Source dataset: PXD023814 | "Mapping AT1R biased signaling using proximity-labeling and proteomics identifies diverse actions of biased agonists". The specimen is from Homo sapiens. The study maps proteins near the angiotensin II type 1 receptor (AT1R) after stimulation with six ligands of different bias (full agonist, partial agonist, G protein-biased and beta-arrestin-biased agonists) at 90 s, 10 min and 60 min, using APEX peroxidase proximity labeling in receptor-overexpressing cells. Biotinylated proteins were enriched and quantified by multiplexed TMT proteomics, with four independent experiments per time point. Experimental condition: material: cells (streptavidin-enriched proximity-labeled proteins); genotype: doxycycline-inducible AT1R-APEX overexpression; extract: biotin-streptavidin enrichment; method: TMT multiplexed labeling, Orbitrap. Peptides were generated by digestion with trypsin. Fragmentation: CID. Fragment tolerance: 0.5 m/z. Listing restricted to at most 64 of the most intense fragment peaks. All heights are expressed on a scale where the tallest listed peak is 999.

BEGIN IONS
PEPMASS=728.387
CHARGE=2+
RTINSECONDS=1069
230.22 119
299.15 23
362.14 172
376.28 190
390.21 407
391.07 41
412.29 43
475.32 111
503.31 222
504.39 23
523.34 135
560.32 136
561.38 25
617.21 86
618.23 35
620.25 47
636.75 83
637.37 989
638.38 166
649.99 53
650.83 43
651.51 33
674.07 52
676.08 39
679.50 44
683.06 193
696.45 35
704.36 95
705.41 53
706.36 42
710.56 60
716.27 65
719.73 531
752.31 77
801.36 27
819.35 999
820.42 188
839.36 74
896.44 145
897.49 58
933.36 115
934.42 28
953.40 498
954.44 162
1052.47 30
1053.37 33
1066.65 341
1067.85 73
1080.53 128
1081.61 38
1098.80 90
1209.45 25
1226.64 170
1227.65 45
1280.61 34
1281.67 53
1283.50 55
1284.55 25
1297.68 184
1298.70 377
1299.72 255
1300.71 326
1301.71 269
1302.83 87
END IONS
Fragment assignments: 362.14 (a1+) | 376.28 (y1+) | 390.21 (b1+) | 391.07 (b1+ isotope) | 475.32 (a2+) | 503.31 (b2+) | 504.39 (b2+ isotope) | 523.34 (y2+) | 560.32 (b3+) | 561.38 (b3+ isotope) | 617.21 (b4+) | 618.23 (b4+ isotope) | 637.37 (y3+) | 638.38 (y3+ isotope) | 704.36 (b5+) | 705.41 (b5+ isotope) | 719.73 (precursor-H2O++) | 752.31 (y4+) | 801.36 (b6-H2O+) | 819.35 (b6+) | 820.42 (b6+ isotope) | 839.36 (y5+) | 896.44 (y6+) | 897.49 (y6+ isotope) | 933.36 (b7+) | 934.42 (b7+ isotope) | 953.40 (y7+) | 954.44 (y7+ isotope) | 1052.47 (a8+) | 1066.65 (y8+) | 1080.53 (b8+) | 1081.61 (b8+ isotope)
Assignment: (+229.16)-C(+57.02)LGGSDNFK(+229.16)
Reliability: secure
Chemical formula: C57[13C]8H104N14[15N]2O19S
Theoretical neutral mass: 1454.7593 Da
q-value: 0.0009
Protein match: Prostaglandin E synthase 3 (PTGES3, Q15185)
Location: 40-48
Measured neutral mass: 1454.759 Da
Specificity: one end was not made by the enzyme
Residues whose order the peaks leave open: none